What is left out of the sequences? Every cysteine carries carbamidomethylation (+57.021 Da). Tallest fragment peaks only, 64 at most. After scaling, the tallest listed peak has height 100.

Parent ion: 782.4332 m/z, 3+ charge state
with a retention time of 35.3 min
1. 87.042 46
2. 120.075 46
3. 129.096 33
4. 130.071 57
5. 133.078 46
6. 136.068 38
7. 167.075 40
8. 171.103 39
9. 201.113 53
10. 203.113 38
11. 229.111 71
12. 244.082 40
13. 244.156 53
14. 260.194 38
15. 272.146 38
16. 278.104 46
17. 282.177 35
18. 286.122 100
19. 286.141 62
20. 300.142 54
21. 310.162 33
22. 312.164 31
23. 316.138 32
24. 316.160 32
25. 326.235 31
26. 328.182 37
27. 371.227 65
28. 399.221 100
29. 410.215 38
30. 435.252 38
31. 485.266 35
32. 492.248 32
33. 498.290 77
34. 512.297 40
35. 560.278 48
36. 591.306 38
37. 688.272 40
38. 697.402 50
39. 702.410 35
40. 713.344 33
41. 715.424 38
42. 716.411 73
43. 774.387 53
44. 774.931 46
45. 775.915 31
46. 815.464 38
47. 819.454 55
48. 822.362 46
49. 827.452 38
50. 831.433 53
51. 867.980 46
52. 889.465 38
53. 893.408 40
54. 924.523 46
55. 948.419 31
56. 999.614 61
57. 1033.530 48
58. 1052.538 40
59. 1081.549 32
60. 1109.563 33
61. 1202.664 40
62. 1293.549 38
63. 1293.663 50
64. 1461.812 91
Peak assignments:
y2	260.194
y6	715.424
y9	999.614
y13	1461.812
y14 2+	774.931
y15 2+	867.980
y16 2+	924.523
b3	286.141
b4	399.221
b5	498.290
a4	371.227
Top hit: VADLVLWSPAFFGVKPNMIIK
Chance of being right: 90%
Modifications: none | Calculated mass: 2344.3017 Da | Precursor error: -10.2 ppm | Explained intensity: 23% | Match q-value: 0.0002 | Precursor neutral mass: 2344.278 Da

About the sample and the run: Experimental condition: organism: Helicobacter pylori. The digestion used trypsin.